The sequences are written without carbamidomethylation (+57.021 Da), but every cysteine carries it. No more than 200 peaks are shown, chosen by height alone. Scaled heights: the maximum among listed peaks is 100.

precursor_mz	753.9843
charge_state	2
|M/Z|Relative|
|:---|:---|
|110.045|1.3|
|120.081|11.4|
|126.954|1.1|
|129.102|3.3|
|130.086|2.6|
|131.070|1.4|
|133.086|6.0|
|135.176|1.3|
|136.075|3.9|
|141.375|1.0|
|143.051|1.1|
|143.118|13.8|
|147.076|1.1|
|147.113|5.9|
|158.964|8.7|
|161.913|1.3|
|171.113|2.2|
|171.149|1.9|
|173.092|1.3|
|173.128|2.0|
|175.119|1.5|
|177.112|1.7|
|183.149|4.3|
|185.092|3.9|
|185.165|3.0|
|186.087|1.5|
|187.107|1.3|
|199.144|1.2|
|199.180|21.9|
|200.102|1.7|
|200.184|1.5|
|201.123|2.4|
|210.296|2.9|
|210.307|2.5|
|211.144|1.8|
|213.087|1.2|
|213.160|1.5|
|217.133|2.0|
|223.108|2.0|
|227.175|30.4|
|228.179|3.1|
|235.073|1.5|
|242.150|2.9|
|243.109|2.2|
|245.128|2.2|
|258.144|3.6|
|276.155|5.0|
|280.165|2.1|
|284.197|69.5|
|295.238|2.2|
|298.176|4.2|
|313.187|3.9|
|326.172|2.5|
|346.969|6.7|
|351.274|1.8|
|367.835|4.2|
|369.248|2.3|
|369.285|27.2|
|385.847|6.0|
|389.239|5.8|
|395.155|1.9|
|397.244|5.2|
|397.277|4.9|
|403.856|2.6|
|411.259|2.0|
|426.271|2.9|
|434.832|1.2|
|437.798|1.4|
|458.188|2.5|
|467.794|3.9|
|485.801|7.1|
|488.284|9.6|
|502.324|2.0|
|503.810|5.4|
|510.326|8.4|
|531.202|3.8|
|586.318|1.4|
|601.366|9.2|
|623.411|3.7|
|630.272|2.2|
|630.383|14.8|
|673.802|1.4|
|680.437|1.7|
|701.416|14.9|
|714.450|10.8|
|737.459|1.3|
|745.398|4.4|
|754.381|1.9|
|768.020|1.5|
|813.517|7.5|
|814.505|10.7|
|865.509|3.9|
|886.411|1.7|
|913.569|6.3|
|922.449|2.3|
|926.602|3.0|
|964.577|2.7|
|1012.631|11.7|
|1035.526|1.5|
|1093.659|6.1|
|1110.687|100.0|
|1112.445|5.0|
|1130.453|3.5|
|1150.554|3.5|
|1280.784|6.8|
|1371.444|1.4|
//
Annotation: 147.113 y1 | 488.284 y4 | 601.366 y5 | 714.450 y6 | 813.517 y7 | 926.602 y8 | 1110.687 y10 | 1280.784 y12 | 227.175 b2 | 284.197 b3 | 397.277 b4 | 129.102 y1-H2O | 130.086 y1-NH3 | 1093.659 y10-NH3 | 199.180 a2 | 369.285 a4 | 143.118 int. LG-CO | 171.113 int. LG | 173.128 int. SI-CO | 183.149 int. IP-CO | 185.092 int. PS | 185.165 int. IV-CO | 201.123 int. SI | 211.144 int. IP | 213.160 int. IV | 243.109 int. NQ | 280.165 int. IPS-H2O | 298.176 int. IPS | 397.244 int. PSIV | 411.259 int. IPSI | 510.326 int. PSIVL | 623.411 int. PSIVLL | 200.184 a2+i | 228.179 b2+i
Top candidate: LLGIPSIVLLNQVK
Estimated confidence: 0.99
Modifications: none; Calculated mass: 1505.9545 Da; Precursor error: -0.3 ppm; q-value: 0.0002; Source protein: Putative glycosyltransferase (NVIE_004520, A0A060HM41); Location: 119-132; Protein's organism: Nitrososphaera viennensis

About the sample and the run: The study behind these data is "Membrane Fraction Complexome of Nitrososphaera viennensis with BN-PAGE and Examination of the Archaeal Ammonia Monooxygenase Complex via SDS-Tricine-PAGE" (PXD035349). The biological source of the sample is Nitrososphaera viennensis EN76. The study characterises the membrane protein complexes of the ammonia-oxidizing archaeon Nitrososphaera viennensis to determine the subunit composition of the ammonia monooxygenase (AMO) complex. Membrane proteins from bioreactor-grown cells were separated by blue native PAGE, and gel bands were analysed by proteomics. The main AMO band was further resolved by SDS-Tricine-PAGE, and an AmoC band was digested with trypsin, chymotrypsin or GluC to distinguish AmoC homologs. Experimental condition: strain: EN76; material: membrane fraction; medium: freshwater medium with ammonium chloride and pyruvate; setting: continuous bioreactor culture; extract: n-dodecyl-beta-D-maltoside solubilised membrane proteins, gel bands. Peptides were produced with trypsin as the protease. Acquired on Q Exactive HF. Note that fragments of known charge are reported as if singly charged.